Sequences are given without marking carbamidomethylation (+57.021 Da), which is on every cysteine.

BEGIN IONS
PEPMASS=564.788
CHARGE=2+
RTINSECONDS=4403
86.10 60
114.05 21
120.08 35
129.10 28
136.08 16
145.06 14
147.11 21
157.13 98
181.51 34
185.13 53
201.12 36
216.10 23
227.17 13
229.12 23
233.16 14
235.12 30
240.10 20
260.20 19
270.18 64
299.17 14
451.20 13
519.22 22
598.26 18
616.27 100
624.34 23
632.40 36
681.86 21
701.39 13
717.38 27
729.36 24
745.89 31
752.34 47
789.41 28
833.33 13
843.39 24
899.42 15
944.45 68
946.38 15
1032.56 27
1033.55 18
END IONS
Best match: ALTNLPHTDF
Est. probability: 0.99
Lower-ranked matches: none in contention
Calculated mass: 1127.5611 Da | Matched intensity: 47% | Bond coverage: 5 of 9 | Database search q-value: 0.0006 | Protein's organism: Homo sapiens | Cleavage: one end was not made by the enzyme | Residues whose order the peaks leave open: A1-L2, H7-F10
Peak annotations: 519.22 y4; 616.27 y5; 729.36 y6; 843.39 y7; 944.45 y8; 185.13 b2; 598.26 y5-H2O; 157.13 a2; 216.10 internal-TN; 235.12 internal-PH; 451.20 internal-PHTD; 86.10 immonium L/I; 120.08 immonium F

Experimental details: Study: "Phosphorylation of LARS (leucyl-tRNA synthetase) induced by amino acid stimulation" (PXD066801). The origin of the sample is Homo sapiens. Recorded for this sample: strain: HEK293T; material: cells; genotype: overexpression of FLAG-tagged LARS; extract: anti-FLAG affinity purification, in-gel digest of LARS band. The digest was prepared with trypsin. MS instrument: Orbitrap Eclipse.